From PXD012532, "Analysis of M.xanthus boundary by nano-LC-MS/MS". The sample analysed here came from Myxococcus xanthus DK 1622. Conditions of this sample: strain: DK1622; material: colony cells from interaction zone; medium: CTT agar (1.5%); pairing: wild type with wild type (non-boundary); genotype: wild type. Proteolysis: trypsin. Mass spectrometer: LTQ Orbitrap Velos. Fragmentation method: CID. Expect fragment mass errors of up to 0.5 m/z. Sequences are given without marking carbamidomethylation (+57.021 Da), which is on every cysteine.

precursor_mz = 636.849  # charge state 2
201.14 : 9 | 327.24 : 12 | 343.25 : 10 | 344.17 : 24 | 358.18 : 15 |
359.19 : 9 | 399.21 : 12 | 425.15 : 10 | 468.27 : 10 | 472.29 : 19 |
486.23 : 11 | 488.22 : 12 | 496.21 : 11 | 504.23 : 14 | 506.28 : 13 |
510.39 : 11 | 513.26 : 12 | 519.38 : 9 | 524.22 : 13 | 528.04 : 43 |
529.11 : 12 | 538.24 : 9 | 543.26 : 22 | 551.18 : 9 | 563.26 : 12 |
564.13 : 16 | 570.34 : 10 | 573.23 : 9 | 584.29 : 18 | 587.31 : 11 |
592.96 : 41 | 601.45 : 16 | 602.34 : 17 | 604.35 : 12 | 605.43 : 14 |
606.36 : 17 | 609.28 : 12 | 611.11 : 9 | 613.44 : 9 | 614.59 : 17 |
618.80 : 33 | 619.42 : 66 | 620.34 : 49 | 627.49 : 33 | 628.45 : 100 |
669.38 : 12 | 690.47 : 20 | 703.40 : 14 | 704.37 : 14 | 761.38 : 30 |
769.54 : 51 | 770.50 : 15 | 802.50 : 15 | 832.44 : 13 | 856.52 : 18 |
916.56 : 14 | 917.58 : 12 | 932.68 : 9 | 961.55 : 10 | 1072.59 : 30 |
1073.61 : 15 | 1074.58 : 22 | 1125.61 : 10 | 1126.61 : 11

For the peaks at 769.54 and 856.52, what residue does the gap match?
It works out to 86.98, which fits serine (S) (residue mass 87.03).

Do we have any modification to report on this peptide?
No, nothing to report.

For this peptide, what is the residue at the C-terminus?
It is arginine (R).

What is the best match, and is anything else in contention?
VTSESPALELAR (confidence 90%)

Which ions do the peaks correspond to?
201.14 b2, 399.21 b4-H2O, 486.23 b5-H2O, 488.22 y4, 504.23 b5, 528.04 y10-H2O 2+, 601.45 y5, 627.49 prec-H2O 2+, 769.54 y7, 770.50 y7 M+1, 856.52 y8, 1072.59 y10, 1073.61 y10 M+1

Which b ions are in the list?
b2 and b5.

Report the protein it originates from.
Dipeptidyl peptidase IV (dpp4, Q1DEY9), residues 455 to 466.